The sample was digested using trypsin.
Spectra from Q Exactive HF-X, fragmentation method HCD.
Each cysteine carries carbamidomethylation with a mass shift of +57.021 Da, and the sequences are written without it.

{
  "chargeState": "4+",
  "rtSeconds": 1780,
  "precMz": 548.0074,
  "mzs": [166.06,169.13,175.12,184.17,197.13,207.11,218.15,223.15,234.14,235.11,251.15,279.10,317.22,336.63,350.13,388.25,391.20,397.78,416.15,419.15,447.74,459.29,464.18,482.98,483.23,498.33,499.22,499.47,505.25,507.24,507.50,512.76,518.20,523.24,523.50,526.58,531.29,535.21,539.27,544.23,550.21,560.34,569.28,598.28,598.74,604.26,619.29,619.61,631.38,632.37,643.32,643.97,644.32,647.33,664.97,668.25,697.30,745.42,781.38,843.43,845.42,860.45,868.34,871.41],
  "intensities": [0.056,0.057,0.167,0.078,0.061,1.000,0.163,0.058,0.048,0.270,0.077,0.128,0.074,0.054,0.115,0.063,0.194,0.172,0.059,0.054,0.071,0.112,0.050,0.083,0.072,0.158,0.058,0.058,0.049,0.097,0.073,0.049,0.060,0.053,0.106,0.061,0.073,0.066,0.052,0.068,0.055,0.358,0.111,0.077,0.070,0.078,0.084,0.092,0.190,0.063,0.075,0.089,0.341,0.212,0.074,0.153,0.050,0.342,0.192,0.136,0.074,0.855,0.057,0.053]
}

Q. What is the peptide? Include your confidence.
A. VPHYDM(ox)HGVNEIHGQHFR (0.99)

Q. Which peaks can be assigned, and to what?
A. [(175.12, "y1"), (644.32, "y5"), (781.38, "y6"), (391.20, "y6++"), (447.74, "y7++"), (569.28, "y9++"), (647.33, "y11++"), (526.58, "y13+++"), (619.29, "y15+++"), (664.97, "y16+++"), (697.30, "y17+++"), (197.13, "b2"), (169.13, "a2")]
Probable co-eluting peptide: AYDNATAAVAK/2 at m/z 547.78, with y2 218.15, b2 235.11, y3 317.22, b3 350.13, y4 388.25, y5 459.29, b4 464.18, y6 560.34, y7 631.38, y8 745.42, y9 860.45